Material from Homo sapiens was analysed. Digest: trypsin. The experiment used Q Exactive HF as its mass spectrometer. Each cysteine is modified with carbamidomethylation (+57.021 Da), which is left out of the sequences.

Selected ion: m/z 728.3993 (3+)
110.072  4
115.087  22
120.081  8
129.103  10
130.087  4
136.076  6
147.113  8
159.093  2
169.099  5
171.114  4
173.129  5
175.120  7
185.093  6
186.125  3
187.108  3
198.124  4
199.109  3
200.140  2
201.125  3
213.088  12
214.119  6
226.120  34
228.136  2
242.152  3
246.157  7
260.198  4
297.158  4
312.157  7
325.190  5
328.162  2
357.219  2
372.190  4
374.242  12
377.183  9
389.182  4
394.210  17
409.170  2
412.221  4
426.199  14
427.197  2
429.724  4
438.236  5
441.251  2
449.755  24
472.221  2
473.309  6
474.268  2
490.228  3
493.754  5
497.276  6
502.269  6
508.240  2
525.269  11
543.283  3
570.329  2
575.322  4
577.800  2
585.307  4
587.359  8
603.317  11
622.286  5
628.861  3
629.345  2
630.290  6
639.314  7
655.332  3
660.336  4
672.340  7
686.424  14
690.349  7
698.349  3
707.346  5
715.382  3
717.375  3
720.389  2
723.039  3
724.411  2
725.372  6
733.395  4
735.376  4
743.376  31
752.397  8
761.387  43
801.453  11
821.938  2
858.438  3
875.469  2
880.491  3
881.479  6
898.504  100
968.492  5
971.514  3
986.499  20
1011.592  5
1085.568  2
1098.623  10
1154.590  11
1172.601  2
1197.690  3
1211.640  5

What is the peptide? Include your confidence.
TPSFGISAPQVSIPDVNVNLK (prob. 0.99)

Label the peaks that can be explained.
898.504 [y8], 761.387 [b8], 226.120 [int. PQ], 743.376 [b8-H2O], 449.755 [y8(2+)], 986.499 [b10], 426.199 [int. PDVN], 686.424 [y6], 374.242 [y3], 213.088 [int. PD], 525.269 [int. PDVNV], 801.453 [y7], 603.317 [b6], 1154.590 [b12-H2O], 1098.623 [y10], 129.103 [y1-H2O], 587.359 [y5], 120.081 [imm F], 147.113 [y1], 672.340 [b7-H2O], 639.314 [int. PDVNVN], 690.349 [b7], 312.157 [int. PDV], 881.479 [y8-NH3], 502.269 [int. PSFGI], 473.309 [y4], 185.093 [int. PS], 214.119 [int. VN], 1011.592 [y9], 325.190 [int. PQV], 173.129 [int. IS-CO], 169.099 [int. AP], 968.492 [b10-H2O], 575.322 [a6], 198.124 [int. PQ-CO], 412.221 [int. PQVS], 585.307 [b6-H2O], 297.158 [int. APQ], 733.395 [a8], 260.198 [y2], 130.087 [y1-NH3], 171.114 [a2], 389.182 [int. PSFG], 199.109 [b2], 201.125 [int. IS], 187.108 [int. VS], 1197.690 [y11], 858.438 [b9], 880.491 [y8-H2O], 186.125 [int. VN-CO], 490.228 [b5], 328.162 [int. NVN], 1172.601 [b12], 1085.568 [b11], 200.140 [int. QV-CO], 570.329 [y5-NH3], 472.221 [b5-H2O], 357.219 [y3-NH3], 228.136 [int. QV], 441.251 [int. NVNL]

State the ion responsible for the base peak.
m/z 898.504 is labelled y8, which refers to the last 8 residues (PDVNVNLK), charge 1+.

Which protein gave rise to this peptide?
Neuroblast differentiation-associated protein AHNAK (AHNAK, Q09666), residues 5184 to 5204.

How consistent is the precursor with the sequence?
Compared with the calculated m/z (728.3951), the error amounts to +5.8 ppm.